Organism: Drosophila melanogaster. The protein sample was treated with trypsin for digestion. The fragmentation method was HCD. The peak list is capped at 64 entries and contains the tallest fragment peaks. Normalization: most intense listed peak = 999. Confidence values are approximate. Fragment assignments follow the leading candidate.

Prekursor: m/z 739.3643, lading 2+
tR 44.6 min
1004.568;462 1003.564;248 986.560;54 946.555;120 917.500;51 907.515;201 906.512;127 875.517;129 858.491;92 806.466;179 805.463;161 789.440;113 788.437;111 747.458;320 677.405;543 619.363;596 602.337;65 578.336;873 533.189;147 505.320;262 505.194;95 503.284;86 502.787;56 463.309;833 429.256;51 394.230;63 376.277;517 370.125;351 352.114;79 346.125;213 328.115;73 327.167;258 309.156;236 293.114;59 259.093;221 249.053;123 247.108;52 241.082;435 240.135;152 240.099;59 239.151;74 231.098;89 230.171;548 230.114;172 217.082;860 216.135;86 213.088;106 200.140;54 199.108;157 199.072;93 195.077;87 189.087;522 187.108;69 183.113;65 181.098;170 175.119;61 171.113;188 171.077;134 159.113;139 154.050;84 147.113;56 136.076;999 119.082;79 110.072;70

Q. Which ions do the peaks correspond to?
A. 376.277 y1, 463.309 y2, 578.336 y3, 677.405 y4, 805.463 y5, 906.512 y6, 1003.564 y7, 217.082 b2, 346.125 b3, 788.437 y5-NH3, 394.230 y5-H2O^2+, 199.072 b2-H2O, 328.115 b3-H2O, 189.087 a2, 309.156 internal-PTQ-H2O, 327.167 internal-PTQ, 230.171 cleaved tag, 789.440 y5-NH3 isotope

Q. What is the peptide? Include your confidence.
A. SEEEPTQVDSK(tmt)
Match confidence: almost certain